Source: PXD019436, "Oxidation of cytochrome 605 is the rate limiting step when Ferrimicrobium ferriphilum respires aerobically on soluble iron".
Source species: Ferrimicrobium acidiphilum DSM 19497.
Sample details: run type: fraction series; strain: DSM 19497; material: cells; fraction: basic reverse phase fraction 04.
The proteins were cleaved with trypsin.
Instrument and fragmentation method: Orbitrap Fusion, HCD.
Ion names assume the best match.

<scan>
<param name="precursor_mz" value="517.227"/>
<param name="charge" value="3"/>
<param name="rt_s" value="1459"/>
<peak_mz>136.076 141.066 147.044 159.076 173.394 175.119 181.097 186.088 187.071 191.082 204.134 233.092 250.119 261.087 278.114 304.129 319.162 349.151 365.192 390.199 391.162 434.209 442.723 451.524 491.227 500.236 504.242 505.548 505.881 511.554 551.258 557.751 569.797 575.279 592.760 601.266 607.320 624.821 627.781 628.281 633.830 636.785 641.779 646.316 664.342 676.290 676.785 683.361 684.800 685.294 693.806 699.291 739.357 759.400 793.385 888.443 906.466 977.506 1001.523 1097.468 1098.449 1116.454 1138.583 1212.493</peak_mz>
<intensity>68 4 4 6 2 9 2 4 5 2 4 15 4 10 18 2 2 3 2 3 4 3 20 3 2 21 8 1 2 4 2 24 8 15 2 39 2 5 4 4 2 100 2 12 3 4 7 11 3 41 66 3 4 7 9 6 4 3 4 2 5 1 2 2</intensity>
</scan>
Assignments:
136.076  imm(Y)
141.066  int(AS-H2O)
159.076  int(AS)
175.119  y1
186.088  int(NA)
250.119  a2
261.087  b2-NH3
278.114  b2
349.151  b3
434.209  y6-NH3++
442.723  y6++
491.227  y7-H2O++
500.236  y7++
511.554  p-NH3+++
557.751  y8++
601.266  y9++
627.781  y10-H2O++
628.281  y10-H2O++ M+1
636.785  y10++
684.800  y11-H2O++
685.294  y11-NH3++
693.806  y11++
739.357  y5-NH3
1097.468  y8-NH3
Interpretation: YNASDDQYFRDR [0.99]
PTMs: none; Theoretical neutral mass: 1548.6593 Da; Intensity explained: 72%; Bond coverage: 7 of 11; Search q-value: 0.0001; Protein match: Superoxide dismutase [Ni] (sodN, A0A0D8FWJ3); Species: Ferrimicrobium acidiphilum; Observed mass: 1548.659 Da; Order taken from the database: Q7-D11